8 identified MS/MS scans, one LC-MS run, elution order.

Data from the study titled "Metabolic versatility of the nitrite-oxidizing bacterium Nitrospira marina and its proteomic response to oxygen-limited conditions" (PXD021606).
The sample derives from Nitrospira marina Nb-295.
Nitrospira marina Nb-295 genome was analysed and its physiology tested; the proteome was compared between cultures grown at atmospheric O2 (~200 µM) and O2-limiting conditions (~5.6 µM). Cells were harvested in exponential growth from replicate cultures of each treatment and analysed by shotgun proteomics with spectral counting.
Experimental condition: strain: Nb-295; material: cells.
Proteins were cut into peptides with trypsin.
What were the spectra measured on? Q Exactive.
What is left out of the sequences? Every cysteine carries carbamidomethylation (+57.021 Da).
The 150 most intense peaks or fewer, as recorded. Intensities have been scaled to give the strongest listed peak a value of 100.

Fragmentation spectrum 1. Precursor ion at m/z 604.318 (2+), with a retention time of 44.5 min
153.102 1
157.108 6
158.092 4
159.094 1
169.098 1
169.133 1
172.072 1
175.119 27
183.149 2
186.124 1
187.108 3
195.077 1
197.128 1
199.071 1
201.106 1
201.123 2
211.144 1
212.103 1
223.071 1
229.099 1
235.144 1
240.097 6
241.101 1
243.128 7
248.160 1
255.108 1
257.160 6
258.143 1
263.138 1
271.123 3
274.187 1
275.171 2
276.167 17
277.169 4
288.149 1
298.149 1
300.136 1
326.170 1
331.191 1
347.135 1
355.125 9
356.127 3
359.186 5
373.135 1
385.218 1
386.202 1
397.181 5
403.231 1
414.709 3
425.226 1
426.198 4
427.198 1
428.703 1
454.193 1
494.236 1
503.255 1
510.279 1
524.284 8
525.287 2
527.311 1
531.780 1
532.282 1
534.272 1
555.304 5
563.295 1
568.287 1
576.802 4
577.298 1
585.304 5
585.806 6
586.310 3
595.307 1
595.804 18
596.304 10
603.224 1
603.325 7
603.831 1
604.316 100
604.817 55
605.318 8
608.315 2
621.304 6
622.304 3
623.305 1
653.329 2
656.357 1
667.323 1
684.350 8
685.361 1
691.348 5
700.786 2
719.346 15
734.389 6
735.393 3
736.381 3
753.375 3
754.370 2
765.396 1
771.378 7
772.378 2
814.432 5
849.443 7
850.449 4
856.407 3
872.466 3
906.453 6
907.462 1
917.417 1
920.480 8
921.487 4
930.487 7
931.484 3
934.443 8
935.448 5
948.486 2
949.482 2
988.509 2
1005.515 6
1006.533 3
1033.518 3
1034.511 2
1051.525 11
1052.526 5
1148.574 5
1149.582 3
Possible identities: {"RMAPVESYVR": "99%"}
Theoretical neutral mass: 1206.6179 Da
Peak identities: 157.108 y1-H2O; 158.092 y1-NH3; 159.094 y1-NH3 iso1; 169.098 int AP; 169.133 int PV-CO; 175.119 y1; 197.128 int PV; 235.144 int YV-CO; 257.160 y2-NH3; 263.138 int YV; 271.123 b2-NH3; 274.187 y2; 288.149 b2; 300.136 int MAP; 326.170 int PVE; 331.191 a3; 359.186 b3; 386.202 b7 2+; 425.226 y7 2+; 524.284 y4; 525.287 y4 iso1; 527.311 a5; 555.304 b5; 595.307 prec-H2O 2+; 595.804 prec-NH3 2+; 596.304 prec-NH3 2+ iso1; 604.316 prec 2+; 604.817 prec 2+ iso1; 605.318 prec 2+ iso2; 653.329 y5; 656.357 a6; 667.323 b6-NH3; 684.350 b6; 734.389 y6-H2O; 735.393 y6-H2O iso1; 753.375 b7-H2O; 771.378 b7; 772.378 b7 iso1; 849.443 y7; 850.449 y7 iso1; 906.453 a8; 907.462 a8 iso1; 917.417 b8-NH3; 920.480 y8; 921.487 y8 iso1; 934.443 b8; 935.448 b8 iso1; 1005.515 a9; 1033.518 b9; 1051.525 y9; 1052.526 y9 iso1

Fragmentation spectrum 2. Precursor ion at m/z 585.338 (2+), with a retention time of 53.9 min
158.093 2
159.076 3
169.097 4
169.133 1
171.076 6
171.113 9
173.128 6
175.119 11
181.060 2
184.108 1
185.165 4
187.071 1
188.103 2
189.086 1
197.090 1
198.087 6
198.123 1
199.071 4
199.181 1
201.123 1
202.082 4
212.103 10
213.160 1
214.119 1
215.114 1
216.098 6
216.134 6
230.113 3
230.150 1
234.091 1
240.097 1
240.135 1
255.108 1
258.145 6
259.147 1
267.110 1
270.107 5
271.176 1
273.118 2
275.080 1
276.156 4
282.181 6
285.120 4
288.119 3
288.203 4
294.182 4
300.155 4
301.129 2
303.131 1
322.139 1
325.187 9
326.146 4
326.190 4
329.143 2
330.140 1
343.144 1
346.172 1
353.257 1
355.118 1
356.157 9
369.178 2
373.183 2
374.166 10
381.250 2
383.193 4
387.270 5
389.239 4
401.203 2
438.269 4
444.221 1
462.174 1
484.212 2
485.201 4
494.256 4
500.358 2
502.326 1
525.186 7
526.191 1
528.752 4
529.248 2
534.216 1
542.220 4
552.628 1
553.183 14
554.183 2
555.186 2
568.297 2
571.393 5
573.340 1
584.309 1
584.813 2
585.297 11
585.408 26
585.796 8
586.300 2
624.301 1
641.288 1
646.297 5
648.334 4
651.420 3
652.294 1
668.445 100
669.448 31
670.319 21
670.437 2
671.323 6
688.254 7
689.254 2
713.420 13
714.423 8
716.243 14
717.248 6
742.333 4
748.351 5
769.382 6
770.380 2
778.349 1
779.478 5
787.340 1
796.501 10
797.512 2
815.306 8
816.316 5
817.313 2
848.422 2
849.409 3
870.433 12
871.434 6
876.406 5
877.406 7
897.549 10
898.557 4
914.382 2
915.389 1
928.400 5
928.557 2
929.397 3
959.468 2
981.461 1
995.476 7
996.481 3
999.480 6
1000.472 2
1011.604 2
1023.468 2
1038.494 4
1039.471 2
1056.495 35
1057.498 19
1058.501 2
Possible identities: {"ASNTQPALVLR": "99%"}
Theoretical neutral mass: 1168.6564 Da
Peak identities: 158.093 y1-NH3; 159.076 b2; 175.119 y1; 255.108 b3-H2O; 271.176 y2-NH3; 273.118 b3; 282.181 int PAL; 285.120 int SNT-H2O; 288.203 y2; 303.131 int SNT; 346.172 a4; 356.157 b4-H2O; 374.166 b4; 381.250 int PALV; 387.270 y3; 484.212 b5-H2O; 485.201 b5-NH3; 500.358 y4; 571.393 y5; 651.420 y6-NH3; 668.445 y6; 669.448 y6 iso1; 670.319 b7; 671.323 b7 iso1; 779.478 y7-NH3; 796.501 y7; 897.549 y8; 898.557 y8 iso1; 1011.604 y9

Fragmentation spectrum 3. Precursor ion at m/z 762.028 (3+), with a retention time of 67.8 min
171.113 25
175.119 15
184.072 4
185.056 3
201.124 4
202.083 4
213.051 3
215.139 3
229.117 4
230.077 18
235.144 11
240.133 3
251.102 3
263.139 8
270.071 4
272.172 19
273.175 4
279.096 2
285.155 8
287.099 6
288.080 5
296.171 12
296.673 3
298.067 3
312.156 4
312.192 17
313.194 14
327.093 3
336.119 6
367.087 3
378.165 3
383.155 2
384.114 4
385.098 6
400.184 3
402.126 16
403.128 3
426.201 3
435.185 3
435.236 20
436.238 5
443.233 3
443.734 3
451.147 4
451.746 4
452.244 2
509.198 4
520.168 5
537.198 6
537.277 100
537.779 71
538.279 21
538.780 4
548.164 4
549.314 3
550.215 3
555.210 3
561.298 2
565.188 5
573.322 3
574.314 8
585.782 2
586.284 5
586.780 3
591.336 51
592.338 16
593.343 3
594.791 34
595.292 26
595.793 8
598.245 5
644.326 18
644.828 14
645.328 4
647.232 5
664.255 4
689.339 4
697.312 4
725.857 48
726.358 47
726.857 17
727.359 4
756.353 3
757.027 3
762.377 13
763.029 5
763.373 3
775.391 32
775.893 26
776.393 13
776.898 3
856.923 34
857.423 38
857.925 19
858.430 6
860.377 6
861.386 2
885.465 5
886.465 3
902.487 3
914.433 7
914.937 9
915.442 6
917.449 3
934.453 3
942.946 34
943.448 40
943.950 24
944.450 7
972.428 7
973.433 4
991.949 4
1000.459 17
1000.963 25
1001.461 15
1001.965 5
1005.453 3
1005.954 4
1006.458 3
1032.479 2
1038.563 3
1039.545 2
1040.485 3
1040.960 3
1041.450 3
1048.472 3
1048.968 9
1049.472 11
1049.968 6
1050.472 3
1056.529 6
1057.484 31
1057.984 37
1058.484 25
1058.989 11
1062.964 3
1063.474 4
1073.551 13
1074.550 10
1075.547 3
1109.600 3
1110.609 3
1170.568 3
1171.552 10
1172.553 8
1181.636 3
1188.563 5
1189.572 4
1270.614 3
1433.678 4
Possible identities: {"GINDGDYVYVDGNPVDRPYR": "99%"}
Theoretical neutral mass: 2283.0556 Da
Peak identities: 171.113 b2; 175.119 y1; 202.083 int ND-CO; 230.077 int ND; 235.144 int YV-CO; 251.102 int DY-CO; 263.139 int YV; 279.096 int DY; 285.155 b3; 287.099 int NDG; 288.080 int DGD; 296.171 y4 2+; 296.673 y4 2+ iso1; 312.156 int PVD; 336.119 int GDY; 378.165 int DYV; 383.155 b4-NH3; 400.184 b4; 402.126 int NDGD; 403.128 int NDGD iso1; 426.201 int YVY; 435.185 int GDYV; 435.236 y3; 436.238 y3 iso1; 443.233 y7-NH3 2+; 443.734 y7-NH3 2+ iso1; 451.147 int DGDY; 451.746 y7 2+; 452.244 y7 2+ iso1; 537.277 y9 2+; 537.779 y9 2+ iso1; 538.279 y9 2+ iso2; 538.780 y9 2+ iso3; 555.210 b6-NH3; 573.322 y4-H2O; 574.314 y4-NH3; 585.782 y10-H2O 2+; 591.336 y4; 592.338 y4 iso1; 593.343 y4 iso2; 594.791 y10 2+; 595.292 y10 2+ iso1; 595.793 y10 2+ iso2; 644.326 y11 2+; 644.828 y11 2+ iso1; 645.328 y11 2+ iso2; 689.339 y5-NH3; 725.857 y12 2+; 726.358 y12 2+ iso1; 726.857 y12 2+ iso2; 727.359 y12 2+ iso3; 756.353 prec-NH3 3+; 775.391 y13 2+; 775.893 y13 2+ iso1; 776.393 y13 2+ iso2; 776.898 y13 2+ iso3; 856.923 y14 2+; 857.423 y14 2+ iso1; 857.925 y14 2+ iso2; 858.430 y14 2+ iso3; 885.465 y7-NH3; 886.465 y7-NH3 iso1; 902.487 y7; 914.433 y15 2+; 914.937 y15 2+ iso1; 915.442 y15 2+ iso2; 942.946 y16 2+; 943.448 y16 2+ iso1; 943.950 y16 2+ iso2; 944.450 y16 2+ iso3; 991.949 y17-NH3 2+; 1000.459 y17 2+; 1000.963 y17 2+ iso1; 1001.461 y17 2+ iso2; 1001.965 y17 2+ iso3; 1048.472 y18-H2O 2+; 1048.968 y18-NH3 2+; 1049.472 y18-NH3 2+ iso1; 1049.968 y18-NH3 2+ iso2; 1050.472 y18-NH3 2+ iso3; 1056.529 y9-NH3; 1057.484 y18 2+; 1057.984 y18 2+ iso1; 1058.484 y18 2+ iso2; 1058.989 y18 2+ iso3; 1073.551 y9; 1074.550 y9 iso1; 1075.547 y9 iso2; 1170.568 y10-H2O; 1171.552 y10-NH3; 1172.553 y10-NH3 iso1; 1270.614 y11-NH3; 1433.678 y12-NH3

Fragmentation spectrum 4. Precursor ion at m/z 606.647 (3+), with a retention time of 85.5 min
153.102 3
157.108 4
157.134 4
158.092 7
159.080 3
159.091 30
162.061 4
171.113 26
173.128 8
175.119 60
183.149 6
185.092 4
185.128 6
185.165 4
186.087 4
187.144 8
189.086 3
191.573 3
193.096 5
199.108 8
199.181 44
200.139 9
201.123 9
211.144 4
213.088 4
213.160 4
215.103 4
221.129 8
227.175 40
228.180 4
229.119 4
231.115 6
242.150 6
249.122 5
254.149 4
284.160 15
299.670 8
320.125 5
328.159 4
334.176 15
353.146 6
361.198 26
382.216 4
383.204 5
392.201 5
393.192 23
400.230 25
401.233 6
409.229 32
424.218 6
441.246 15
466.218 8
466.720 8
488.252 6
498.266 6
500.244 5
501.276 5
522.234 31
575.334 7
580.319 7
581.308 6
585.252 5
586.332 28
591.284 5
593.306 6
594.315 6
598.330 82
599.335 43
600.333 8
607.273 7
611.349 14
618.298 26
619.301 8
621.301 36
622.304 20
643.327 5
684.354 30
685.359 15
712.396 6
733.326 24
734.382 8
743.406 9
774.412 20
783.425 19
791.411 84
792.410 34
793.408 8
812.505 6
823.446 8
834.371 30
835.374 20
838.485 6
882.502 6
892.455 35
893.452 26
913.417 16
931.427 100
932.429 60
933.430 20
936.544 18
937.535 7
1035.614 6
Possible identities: {"IGQAAIGYIPTDQEWR": "98%"}
Theoretical neutral mass: 1816.9108 Da
Peak identities: 153.102 b2-H2O; 157.108 y1-H2O; 158.092 y1-NH3; 159.091 immonium W; 171.113 b2; 175.119 y1; 242.150 int AIG; 328.159 int GQAA; 334.176 int IGY; 361.198 y2; 424.218 b5-NH3; 441.246 b5; 466.218 y7 2+; 466.720 y7 2+ iso1; 611.349 b7; 618.298 y4; 619.301 y4 iso1; 733.326 y5; 774.412 b8; 834.371 y6; 835.374 y6 iso1; 913.417 y7-H2O; 931.427 y7; 932.429 y7 iso1; 933.430 y7 iso2

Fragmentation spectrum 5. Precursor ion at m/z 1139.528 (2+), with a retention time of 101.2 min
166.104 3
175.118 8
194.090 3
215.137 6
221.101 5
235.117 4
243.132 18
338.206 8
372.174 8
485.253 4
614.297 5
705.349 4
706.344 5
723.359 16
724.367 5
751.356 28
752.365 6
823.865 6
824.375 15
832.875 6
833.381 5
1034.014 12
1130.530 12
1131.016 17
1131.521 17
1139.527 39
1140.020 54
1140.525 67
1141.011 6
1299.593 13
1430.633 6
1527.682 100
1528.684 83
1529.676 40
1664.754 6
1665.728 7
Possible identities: {"EILEEHPMCAGCAMTLFIR": "90%"}
Theoretical neutral mass: 2277.0414 Da
Peak identities: 175.118 y1; 215.137 a2; 235.117 int HP; 243.132 b2; 338.206 b3-H2O; 372.174 int LEE; 485.253 b4; 614.297 b5; 723.359 a6; 724.367 a6 iso1; 751.356 b6; 752.365 b6 iso1; 823.865 y14-H2O 2+; 832.875 y14 2+; 833.381 y14 2+ iso1; 1131.016 prec-NH3 2+; 1131.521 prec-NH3 2+ iso1; 1139.527 prec 2+; 1140.020 prec 2+ iso1; 1140.525 prec 2+ iso2; 1299.593 y11; 1430.633 y12; 1527.682 y13; 1528.684 y13 iso1; 1529.676 y13 iso2; 1664.754 y14

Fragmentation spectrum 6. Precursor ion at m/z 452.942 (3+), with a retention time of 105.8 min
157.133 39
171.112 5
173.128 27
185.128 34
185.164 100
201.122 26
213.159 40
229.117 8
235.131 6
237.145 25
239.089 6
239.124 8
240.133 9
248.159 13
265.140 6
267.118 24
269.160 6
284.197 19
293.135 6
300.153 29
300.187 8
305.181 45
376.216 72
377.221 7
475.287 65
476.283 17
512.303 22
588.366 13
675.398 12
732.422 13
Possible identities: {"VIALDLGSLVAGTK": "99%"}
Theoretical neutral mass: 1355.8024 Da
Peak identities: 157.133 int IA-CO; 171.112 int LG; 173.128 int SL-CO; 185.128 int IA; 185.164 a2; 201.122 int SL; 213.159 b2; 229.117 int LD; 248.159 y2; 284.197 b3; 300.153 int ALD; 305.181 y3; 376.216 y4; 377.221 y4 iso1; 475.287 y5; 512.303 b5; 588.366 y6; 675.398 y7; 732.422 y8

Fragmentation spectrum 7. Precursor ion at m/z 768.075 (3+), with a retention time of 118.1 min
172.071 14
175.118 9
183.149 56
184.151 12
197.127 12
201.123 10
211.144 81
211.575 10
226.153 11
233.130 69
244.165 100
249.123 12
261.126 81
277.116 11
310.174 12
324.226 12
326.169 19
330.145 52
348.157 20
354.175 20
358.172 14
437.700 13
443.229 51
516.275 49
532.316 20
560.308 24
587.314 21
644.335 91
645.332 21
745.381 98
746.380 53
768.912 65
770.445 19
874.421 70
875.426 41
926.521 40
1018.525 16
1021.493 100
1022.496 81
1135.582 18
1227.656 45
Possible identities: {"M[Oxidation]LSIVPLLNGGGLFETGAGGSAPK": "90%"}
Theoretical neutral mass: 2301.2039 Da
Peak identities: 172.071 int NG; 183.149 int PL-CO; 184.151 int PL-CO iso1; 197.127 b2-CH4SO; 201.123 int LS; 211.144 int PL; 226.153 y2-H2O; 233.130 a2; 244.165 y2; 249.123 int FE-CO; 261.126 b2; 277.116 int FE; 324.226 int PLL; 330.145 b3-H2O; 348.157 b3; 443.229 b4-H2O; 516.275 y6; 532.316 a5; 560.308 b5; 587.314 y7; 644.335 y8; 745.381 y9; 746.380 y9 iso1; 770.445 b7; 874.421 y10; 875.426 y10 iso1; 1021.493 y11; 1022.496 y11 iso1

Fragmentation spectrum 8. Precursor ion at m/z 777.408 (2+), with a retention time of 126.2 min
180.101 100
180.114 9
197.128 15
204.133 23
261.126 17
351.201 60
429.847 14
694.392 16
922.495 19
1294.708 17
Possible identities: {"LM[Oxidation]GNSLLDLMVFGK": "90%"}
Theoretical neutral mass: 1552.7993 Da
Peak identities: 197.128 b2-CH4SO; 204.133 y2; 261.126 b2; 351.201 y3; 694.392 y6; 922.495 y8